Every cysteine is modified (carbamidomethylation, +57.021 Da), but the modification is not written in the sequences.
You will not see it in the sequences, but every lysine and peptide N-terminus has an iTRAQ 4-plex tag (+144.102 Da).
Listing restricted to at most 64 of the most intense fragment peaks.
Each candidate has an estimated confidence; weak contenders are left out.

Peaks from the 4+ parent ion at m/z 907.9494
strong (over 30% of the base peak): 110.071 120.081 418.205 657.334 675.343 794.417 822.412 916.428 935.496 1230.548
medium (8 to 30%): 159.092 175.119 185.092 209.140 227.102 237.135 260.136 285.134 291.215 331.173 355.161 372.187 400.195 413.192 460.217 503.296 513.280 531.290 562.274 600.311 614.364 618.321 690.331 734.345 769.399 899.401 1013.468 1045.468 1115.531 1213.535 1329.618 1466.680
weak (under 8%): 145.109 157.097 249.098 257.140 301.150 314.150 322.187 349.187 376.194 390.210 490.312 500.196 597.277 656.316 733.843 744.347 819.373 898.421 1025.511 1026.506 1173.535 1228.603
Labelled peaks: 175.119 = y1, 376.194 = y3, 562.274 = y4, 690.331 = y5, 819.373 = y6, 916.428 = y7, 1045.468 = y8, 1173.535 = y9, 1230.548 = y10, 1329.618 = y11, 1466.680 = y12, 733.843 = y12^2+, 260.136 = b1, 331.173 = b2, 418.205 = b3, 531.290 = b4, 618.321 = b5, 675.343 = b6, 822.412 = b7, 935.496 = b8, 1025.511 = b18^2+, 898.421 = y7-H2O, 899.401 = y7-NH3, 400.195 = b3-H2O, 513.280 = b4-H2O, 600.311 = b5-H2O, 657.334 = b6-H2O, 390.210 = a3, 503.296 = a4, 794.417 = a7, 157.097 = internal VG, 185.092 = internal PS, 209.140 = internal HV-CO, 227.102 = internal EP, 237.135 = internal HV, 257.140 = internal HF-CO, 285.134 = internal HF, 301.150 = internal ATQ, 322.187 = internal AIH, 355.161 = internal QEP, 372.187 = internal ATQA, 413.192 = internal FQH, 460.217 = internal PSFQ, 597.277 = internal PSFQH, 744.347 = internal PSFQHF, 110.071 = immonium H, 120.081 = immonium F, 159.092 = immonium W, 145.109 = intact tag, 734.345 = y12^2+ 13C
Leading candidate: DASLSGFLPSFQHFATQAIHVGQEPEQWNSR
How sure: almost certain, 99%
Monoisotopic mass: 3627.7617 Da | Mass error: +1.9 ppm | Matched intensity: 90% | Cleavages seen: 20 of 30 | Source protein: Cystathionine gamma-lyase (Cth, Q8VCN5) | Location: 4-34 | Species: Mus musculus | Precursor neutral mass: 3627.768 Da | Residues whose order the peaks leave open: P9-A18, N29-S30

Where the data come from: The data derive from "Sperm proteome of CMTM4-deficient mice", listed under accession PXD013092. The origin of the sample is Mus musculus. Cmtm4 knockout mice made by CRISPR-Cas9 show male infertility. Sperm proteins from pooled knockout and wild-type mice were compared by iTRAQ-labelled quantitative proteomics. Conditions of this sample: material: sperm; itraq mix: Cmtm4 knockout and wild type. Digest: trypsin. The mass spectrometer used for acquisition was Q Exactive.